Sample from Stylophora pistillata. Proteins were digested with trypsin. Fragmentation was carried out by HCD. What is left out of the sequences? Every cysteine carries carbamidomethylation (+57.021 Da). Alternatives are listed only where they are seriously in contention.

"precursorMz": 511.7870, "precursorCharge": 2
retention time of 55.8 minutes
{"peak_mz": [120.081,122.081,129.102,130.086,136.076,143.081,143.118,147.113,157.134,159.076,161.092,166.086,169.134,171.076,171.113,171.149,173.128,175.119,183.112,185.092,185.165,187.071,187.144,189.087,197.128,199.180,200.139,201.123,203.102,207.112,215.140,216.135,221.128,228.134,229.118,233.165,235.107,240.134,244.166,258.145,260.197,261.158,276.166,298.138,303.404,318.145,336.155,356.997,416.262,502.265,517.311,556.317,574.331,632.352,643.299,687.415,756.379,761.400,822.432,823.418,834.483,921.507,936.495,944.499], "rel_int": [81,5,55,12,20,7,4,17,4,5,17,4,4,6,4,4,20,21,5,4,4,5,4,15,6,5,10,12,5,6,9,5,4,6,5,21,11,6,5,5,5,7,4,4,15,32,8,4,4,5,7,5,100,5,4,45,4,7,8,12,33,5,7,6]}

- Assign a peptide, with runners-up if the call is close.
  #1 TSFIGTLQR	99%

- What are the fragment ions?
  120.081: immonium F
143.118: IG-CO internal
159.076: GT internal
161.092: a2
171.076: b2-H2O
171.113: IG internal
175.119: y1
187.144: TL-CO internal
189.087: b2
197.128: TL-H2O internal
207.112: SF-CO internal
215.140: TL internal
233.165: FI-CO internal
235.107: SF internal
261.158: FI internal
318.145: b3-H2O
336.155: b3
416.262: y3
517.311: y4
556.317: y5-H2O
574.331: y5
687.415: y6
834.483: y7
921.507: y8

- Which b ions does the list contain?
  b2 and b3.

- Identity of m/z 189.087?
  That's b2 at m/z 189.087, in other words the first 2 residues (TS), charge 1+.